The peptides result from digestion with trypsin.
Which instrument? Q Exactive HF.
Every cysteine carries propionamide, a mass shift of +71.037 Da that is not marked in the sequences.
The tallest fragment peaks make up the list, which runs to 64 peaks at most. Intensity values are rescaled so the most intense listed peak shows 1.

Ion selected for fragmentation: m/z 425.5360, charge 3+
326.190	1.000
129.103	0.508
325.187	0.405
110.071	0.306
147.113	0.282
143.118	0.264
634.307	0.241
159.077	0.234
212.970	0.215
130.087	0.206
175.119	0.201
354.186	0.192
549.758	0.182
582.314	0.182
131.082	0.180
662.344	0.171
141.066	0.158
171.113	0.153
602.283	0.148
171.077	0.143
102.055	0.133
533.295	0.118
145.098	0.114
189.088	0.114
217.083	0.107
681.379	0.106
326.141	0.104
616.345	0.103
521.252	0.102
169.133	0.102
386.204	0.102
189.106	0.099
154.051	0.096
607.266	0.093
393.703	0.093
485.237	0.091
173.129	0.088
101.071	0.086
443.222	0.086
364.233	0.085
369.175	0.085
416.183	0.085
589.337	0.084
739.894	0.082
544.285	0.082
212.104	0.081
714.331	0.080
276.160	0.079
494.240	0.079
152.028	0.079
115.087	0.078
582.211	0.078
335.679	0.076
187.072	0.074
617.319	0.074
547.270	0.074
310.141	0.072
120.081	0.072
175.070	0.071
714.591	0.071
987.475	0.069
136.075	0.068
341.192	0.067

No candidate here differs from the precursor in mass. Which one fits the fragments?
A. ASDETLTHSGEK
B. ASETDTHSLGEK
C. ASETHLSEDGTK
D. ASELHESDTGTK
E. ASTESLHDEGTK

Option B.

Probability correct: 0.90
What each peak is:
147.113	y(1)
276.160	y(2)
533.295	y(5)
335.679	y(6) 2+
386.204	y(7) 2+
987.475	y(9)
494.240	y(9) 2+
602.283	y(11) 2+
159.077	b(2)
129.103	y(1)-H2O
130.087	y(1)-NH3
485.237	y(9)-H2O 2+
549.758	y(10)-H2O 2+
141.066	b(2)-H2O
131.082	a(2)
102.055	imm E
110.071	imm H